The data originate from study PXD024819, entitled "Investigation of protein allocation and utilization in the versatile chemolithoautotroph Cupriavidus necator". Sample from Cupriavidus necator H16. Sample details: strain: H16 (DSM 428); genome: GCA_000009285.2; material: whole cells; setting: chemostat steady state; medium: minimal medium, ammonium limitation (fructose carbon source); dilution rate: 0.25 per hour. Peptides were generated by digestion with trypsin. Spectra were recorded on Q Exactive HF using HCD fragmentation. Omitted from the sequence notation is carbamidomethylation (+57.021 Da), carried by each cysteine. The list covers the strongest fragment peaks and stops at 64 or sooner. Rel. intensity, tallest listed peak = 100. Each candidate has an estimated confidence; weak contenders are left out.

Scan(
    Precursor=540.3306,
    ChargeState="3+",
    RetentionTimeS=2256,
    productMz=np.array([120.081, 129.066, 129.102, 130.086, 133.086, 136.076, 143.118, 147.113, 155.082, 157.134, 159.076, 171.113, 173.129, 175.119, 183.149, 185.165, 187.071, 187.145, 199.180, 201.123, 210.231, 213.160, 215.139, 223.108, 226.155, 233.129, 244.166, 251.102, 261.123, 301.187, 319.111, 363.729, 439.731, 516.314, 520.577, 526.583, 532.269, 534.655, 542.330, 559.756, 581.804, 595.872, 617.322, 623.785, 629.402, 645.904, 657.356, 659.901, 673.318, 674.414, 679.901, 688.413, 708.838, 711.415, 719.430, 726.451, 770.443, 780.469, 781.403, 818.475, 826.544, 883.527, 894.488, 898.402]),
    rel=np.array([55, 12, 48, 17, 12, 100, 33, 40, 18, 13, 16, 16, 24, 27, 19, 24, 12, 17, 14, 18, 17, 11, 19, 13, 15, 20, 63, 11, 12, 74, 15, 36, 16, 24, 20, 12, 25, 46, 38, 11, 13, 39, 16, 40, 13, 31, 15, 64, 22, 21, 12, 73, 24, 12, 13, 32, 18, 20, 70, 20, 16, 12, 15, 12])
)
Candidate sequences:
1. RGRPIGVLLDLQGPK | 99%
Formula: C72H127N23O19; Calculated mass: 1617.9679 Da; Precursor error: +1.3 ppm; Explained intensity: 35%; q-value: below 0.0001; Taxon: Cupriavidus necator; Residues whose order the peaks leave open: R1-V7
Fragment annotation:
| m/z | ion |
|---|---|
| 129.10 | y1-H2O |
| 130.09 | y1-NH3 |
| 147.11 | y1 |
| 226.16 | y2-H2O |
| 244.17 | y2 |
| 301.19 | y3 |
| 534.66 | p-NH3 3+ |
| 542.33 | y5 |
| 595.87 | b11 2+ |
| 657.36 | y6 |
| 659.90 | b12 2+ |
| 679.90 | b13-NH3 2+ |
| 688.41 | b13 2+ |
| 719.43 | b7-NH3 |
| 770.44 | y7 |
| 883.53 | y8 |